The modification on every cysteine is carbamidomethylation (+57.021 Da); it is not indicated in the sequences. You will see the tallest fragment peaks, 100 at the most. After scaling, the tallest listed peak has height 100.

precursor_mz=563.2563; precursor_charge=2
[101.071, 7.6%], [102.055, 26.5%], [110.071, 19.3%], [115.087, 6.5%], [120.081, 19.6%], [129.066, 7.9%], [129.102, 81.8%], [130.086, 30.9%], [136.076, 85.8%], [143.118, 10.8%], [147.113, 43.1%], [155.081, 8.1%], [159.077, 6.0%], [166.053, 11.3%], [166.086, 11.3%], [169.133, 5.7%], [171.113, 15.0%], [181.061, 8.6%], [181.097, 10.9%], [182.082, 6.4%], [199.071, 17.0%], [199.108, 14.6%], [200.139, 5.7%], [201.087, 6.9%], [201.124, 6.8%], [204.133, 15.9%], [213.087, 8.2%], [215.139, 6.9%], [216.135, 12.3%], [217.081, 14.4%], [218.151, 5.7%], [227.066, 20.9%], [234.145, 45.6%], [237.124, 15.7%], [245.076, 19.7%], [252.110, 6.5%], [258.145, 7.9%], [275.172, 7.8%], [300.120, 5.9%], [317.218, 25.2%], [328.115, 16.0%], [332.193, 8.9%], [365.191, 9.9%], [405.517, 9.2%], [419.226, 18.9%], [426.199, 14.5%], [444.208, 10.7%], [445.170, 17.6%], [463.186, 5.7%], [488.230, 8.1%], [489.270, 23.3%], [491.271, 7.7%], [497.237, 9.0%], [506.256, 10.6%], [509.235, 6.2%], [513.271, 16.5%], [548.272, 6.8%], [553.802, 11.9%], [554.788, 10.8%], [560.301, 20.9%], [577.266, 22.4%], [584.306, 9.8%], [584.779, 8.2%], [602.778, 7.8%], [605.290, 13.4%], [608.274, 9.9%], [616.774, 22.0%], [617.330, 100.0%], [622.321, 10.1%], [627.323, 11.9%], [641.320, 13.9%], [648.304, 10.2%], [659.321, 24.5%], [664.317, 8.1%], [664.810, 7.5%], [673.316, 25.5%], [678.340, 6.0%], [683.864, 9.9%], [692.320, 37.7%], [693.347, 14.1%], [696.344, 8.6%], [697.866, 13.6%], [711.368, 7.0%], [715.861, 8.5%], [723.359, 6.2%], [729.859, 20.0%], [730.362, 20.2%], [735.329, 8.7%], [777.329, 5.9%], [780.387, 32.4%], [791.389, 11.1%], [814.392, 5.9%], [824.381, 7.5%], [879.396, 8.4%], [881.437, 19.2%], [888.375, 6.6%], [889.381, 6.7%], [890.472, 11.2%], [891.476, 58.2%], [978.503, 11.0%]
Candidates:
* EDTYGAGDGLK	confident
Error: -0.5 ppm | Share of listed intensity explained: 35% | Cleavages seen: 7 of 10 | Source protein: IQ motif and SEC7 domain-containing protein 2 (IQSEC2, Q5JU85) | Taxon: Homo sapiens | Order not fixed by the main ion series: E1-D2, G7-D8, G9-L10
Peaks accounted for: 617.33 y7 | 136.08 imm(Y) | 129.10 y1-H2O | 147.11 y1 | 780.39 y8 | 130.09 y1-NH3 | 102.06 a1 | 317.22 y3 | 489.27 y5 | 560.30 y6 | 227.07 b2-H2O | 245.08 b2 | 881.44 y9 | 328.12 b3-H2O | 217.08 a2

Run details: The biological material was derived from Homo sapiens. Sample conditions: material: brain; extract: sarkosyl-insoluble fraction; method: label-free LC-MS/MS, Q Exactive Plus. The digest was prepared with trypsin. Fragmentation: HCD.